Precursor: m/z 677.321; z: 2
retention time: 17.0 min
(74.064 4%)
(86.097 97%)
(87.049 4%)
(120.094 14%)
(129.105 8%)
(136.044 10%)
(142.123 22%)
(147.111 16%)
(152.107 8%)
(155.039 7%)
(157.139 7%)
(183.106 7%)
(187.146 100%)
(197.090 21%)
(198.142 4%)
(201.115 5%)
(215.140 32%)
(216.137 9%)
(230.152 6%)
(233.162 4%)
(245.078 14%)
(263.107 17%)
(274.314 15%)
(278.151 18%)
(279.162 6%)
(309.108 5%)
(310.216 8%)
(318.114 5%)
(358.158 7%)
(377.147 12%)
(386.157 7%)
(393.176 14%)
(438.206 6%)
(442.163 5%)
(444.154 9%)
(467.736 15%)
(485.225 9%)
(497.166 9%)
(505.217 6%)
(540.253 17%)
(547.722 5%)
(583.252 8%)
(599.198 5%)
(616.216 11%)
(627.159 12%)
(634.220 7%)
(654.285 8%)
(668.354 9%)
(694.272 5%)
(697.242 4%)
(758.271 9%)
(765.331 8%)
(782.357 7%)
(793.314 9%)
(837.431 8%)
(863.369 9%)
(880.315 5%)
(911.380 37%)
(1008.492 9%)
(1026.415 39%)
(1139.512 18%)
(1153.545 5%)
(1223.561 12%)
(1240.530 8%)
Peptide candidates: {"ITLDEQNFDMK": "99%"}
PTMs: none
Chemical formula: C58H92N14O21S
Theoretical neutral mass: 1352.6282 Da
Matched intensity: 56%
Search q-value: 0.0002
Protein: Phosphotransferase (LOC551005, A0A7M7LLV0)
Neutral mass: 1352.627 Da
Cleavage: one end was not made by the enzyme
Residues the ladder does not order: none
Assigned peaks:
(74.064 4%) = unknown
(86.097 97%) = L/I immonium
(87.049 4%) = unknown
(120.094 14%) = unknown
(129.105 8%) = unknown
(136.044 10%) = unknown
(142.123 22%) = unknown
(147.111 16%) = y1+
(152.107 8%) = unknown
(155.039 7%) = unknown
(157.139 7%) = unknown
(183.106 7%) = unknown
(187.146 100%) = a2+
(197.090 21%) = unknown
(198.142 4%) = unknown
(201.115 5%) = unknown
(215.140 32%) = b2+
(216.137 9%) = unknown
(230.152 6%) = unknown
(233.162 4%) = unknown
(245.078 14%) = int. DE
(263.107 17%) = unknown
(274.314 15%) = unknown
(278.151 18%) = y2+
(279.162 6%) = unknown
(309.108 5%) = unknown
(310.216 8%) = b3-H2O+
(318.114 5%) = unknown
(358.158 7%) = int. LDE
(377.147 12%) = int. NFD
(386.157 7%) = unknown
(393.176 14%) = y3+
(438.206 6%) = unknown
(442.163 5%) = unknown
(444.154 9%) = unknown
(467.736 15%) = unknown
(485.225 9%) = unknown
(497.166 9%) = unknown
(505.217 6%) = y8-NH3++
(540.253 17%) = y4+
(547.722 5%) = unknown
(583.252 8%) = unknown
(599.198 5%) = unknown
(616.216 11%) = unknown
(627.159 12%) = unknown
(634.220 7%) = unknown
(654.285 8%) = y5+
(668.354 9%) = unknown
(694.272 5%) = unknown
(697.242 4%) = unknown
(758.271 9%) = unknown
(765.331 8%) = y6-NH3+
(782.357 7%) = y6+
(793.314 9%) = unknown
(837.431 8%) = unknown
(863.369 9%) = unknown
(880.315 5%) = unknown
(911.380 37%) = y7+
(1008.492 9%) = unknown
(1026.415 39%) = y8+
(1139.512 18%) = y9+
(1153.545 5%) = unknown
(1223.561 12%) = y10-NH3+
(1240.530 8%) = y10+

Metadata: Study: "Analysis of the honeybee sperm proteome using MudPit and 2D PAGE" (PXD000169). Species: Apis mellifera. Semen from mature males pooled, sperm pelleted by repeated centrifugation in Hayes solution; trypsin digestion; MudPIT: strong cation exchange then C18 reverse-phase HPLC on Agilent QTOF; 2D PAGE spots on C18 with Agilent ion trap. Protease: trypsin.